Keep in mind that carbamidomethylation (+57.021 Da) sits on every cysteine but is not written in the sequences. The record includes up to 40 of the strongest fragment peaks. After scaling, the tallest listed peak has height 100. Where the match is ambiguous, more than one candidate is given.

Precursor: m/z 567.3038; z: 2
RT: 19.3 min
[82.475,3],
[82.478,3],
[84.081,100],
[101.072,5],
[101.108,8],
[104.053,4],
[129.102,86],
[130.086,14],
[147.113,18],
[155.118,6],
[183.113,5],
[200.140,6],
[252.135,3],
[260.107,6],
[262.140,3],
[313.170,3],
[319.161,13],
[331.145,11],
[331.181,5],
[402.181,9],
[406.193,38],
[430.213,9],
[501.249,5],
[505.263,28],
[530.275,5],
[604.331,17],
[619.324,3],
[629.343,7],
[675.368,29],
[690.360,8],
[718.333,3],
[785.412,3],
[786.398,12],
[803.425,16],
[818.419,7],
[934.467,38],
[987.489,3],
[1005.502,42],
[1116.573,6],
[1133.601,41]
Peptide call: KAMQAVVSGDK
Estimated confidence: 0.99
Formula: C47H84N14O16S; Theoretical neutral mass: 1132.5910 Da; Precursor error: +1.8 ppm; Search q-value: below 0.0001; Residues the ladder does not order: none
Interpreted peaks: [(84.081, "immonium K-NH3"), (129.102, "y1-H2O"), (1005.502, "y10"), (1133.601, "precursor"), (406.193, "y4"), (934.467, "y9"), (675.368, "y7"), (505.263, "y5"), (147.113, "y1"), (604.331, "y6"), (803.425, "y8"), (130.086, "y1-NH3"), (319.161, "y3"), (786.398, "y8-NH3"), (331.145, "internal AMQ"), (402.181, "internal AMQA"), (430.213, "internal MQAV"), (101.108, "a1"), (629.343, "b6"), (260.107, "internal MQ"), (200.140, "b2"), (530.275, "b5"), (331.181, "b3"), (101.072, "immonium Q"), (183.113, "b2-NH3"), (104.053, "immonium M"), (313.170, "b3-H2O"), (262.140, "y2"), (987.489, "b10"), (785.412, "y8-H2O")]

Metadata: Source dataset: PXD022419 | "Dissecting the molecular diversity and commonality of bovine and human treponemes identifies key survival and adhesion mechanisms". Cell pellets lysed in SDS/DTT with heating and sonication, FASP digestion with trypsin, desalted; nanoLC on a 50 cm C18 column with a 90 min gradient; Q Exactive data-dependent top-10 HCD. Sample conditions: organism: Treponema phagedenis; material: cell pellet. The protease here was trypsin. Run on Q Exactive.